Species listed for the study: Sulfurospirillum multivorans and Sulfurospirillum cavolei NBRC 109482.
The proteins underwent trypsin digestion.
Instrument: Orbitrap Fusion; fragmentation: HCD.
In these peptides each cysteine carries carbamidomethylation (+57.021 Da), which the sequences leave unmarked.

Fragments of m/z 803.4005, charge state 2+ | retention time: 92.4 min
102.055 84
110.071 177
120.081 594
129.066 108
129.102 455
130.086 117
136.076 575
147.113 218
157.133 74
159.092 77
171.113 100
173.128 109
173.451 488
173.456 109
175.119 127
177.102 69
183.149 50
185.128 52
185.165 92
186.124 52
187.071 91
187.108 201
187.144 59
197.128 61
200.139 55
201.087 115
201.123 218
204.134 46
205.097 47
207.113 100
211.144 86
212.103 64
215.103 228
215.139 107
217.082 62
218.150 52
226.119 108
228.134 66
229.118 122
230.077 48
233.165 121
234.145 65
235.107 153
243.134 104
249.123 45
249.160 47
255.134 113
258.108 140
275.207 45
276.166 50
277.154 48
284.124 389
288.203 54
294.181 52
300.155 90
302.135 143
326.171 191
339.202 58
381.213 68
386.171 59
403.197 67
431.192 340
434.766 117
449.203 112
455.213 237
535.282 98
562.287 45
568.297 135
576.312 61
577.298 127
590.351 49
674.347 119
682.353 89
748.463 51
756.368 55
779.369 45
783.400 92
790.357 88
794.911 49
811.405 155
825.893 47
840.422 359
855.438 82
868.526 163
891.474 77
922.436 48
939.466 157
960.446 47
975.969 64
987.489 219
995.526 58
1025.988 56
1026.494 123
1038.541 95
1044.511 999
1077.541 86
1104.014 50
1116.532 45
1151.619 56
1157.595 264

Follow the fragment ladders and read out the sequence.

Converting the precursor at m/z 803.4005 (2+) to neutral mass gives 1604.786 Da.

y ions: C-terminus first, starting mass water plus a proton (19.018):
y1 175.119: +156.101 = R
y2 276.166: +101.047 = T
y ion 535.282: +259.116 = possibly C(+57.02) + V, or K + M, or M + Q
y ion 682.353: +147.071 = F
y ion 783.400: +101.047 = T
y ion 840.422: +57.022 = G
y ion 987.489: +147.067 = F
y ion 1044.511: +57.022 = G
y ion 1157.595: +113.084 = L/I
Step from the last y ion to MH+: 448.20 = an unread stretch

b series from the N-terminal end, starting value H+ (1.007):
b2 215.103: +214.096 = possibly D + V
b3 302.135: +87.032 = S
b4 449.203: +147.068 = F
b5 562.287: +113.084 = L/I

Sequence with mass gaps: [gap 214.096]SFLGFGTF[gap 259.116]TR. Leu and Ile weigh the same, so both are written L.

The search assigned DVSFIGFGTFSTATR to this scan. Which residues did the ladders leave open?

DV accounts for the 214.096 gap (calc. 214.095).
STA accounts for the 259.116 gap (calc. 259.117).
Its calculated mass is 1604.783 Da, and the precursor gives 1604.786.

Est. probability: 99%
Matched peaks:
175.119: y1+
276.166: y2+
535.282: y5+
682.353: y6+
783.400: y7+
840.422: y8+
987.489: y9+
1044.511: y10+
1157.595: y11+
215.103: b2+
302.135: b3+
449.203: b4+
562.287: b5+
1026.494: y10-H2O+
284.124: b3-H2O+
431.192: b4-H2O+
187.108: a2+
120.081: imm(F)